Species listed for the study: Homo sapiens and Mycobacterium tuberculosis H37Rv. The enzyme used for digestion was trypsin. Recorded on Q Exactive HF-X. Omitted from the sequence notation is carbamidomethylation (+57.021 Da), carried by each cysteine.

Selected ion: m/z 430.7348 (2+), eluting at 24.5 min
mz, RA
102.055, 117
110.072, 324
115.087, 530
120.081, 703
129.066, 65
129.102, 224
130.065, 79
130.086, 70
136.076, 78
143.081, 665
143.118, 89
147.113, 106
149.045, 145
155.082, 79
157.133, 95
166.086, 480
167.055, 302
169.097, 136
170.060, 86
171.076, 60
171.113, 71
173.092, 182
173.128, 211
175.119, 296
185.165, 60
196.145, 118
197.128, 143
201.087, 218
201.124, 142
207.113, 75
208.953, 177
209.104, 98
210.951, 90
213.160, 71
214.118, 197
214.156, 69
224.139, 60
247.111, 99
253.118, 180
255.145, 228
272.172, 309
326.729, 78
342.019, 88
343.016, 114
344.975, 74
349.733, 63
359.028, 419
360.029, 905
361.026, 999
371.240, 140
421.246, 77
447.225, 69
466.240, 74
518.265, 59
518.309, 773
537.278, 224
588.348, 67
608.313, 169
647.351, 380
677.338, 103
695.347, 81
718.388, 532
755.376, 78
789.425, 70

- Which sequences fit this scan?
  AAAEFVPR
Confidence: 99%

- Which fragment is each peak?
  518.309 → y4
120.081 → imm. F
143.081 → b2
718.388 → y6
115.087 → a2
647.351 → y5
272.172 → y2
175.119 → y1
255.145 → y2-NH3
214.118 → b3
371.240 → y3
102.055 → imm. E
789.425 → y7
447.225 → AEFV internal

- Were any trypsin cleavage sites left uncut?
  No missed sites.

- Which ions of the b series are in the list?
  b2 and b3.